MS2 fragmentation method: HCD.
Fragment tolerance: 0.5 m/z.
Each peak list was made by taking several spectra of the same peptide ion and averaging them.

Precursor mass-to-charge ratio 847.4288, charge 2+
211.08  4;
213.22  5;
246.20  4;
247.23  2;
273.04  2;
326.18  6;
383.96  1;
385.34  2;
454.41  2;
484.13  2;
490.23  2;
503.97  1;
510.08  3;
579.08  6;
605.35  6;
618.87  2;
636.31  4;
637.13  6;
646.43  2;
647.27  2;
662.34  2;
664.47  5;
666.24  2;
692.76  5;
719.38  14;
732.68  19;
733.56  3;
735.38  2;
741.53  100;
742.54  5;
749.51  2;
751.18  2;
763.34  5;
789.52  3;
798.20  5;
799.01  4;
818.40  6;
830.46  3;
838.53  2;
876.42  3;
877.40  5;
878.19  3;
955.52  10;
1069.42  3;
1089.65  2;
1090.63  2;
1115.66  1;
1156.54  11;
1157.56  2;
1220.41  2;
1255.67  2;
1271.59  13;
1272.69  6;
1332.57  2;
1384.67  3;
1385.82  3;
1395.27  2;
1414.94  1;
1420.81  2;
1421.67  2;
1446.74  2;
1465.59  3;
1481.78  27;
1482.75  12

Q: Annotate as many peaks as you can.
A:
b2	213.22
y2	246.20
y5	605.35
y11(2+)	636.31
y6	719.38
y13-H2O(2+)	732.68
y13(2+)	741.53
y7	818.40
b8	876.42
y8	955.52
y9	1069.42
b10	1089.65
y10	1156.54
y10 13C	1157.56
y11	1271.59
y11 13C	1272.69
y12	1384.67
y12 13C	1385.82
y13	1481.78
y13 13C	1482.75

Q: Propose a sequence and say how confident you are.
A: VLPLDSNHVNTEEAR (99%)

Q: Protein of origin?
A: Aspartate--tRNA ligase (aspS, P21889), residues 107 to 121.

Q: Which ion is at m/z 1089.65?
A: m/z 1089.65 = b10; the first 10 residues (VLPLDSNHVN), charge 1+.

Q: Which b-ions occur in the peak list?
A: b2, b8 and b10.

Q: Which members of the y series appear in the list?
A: y2, y5, y6, y7, y8, y9, y10, y11, y12 and y13.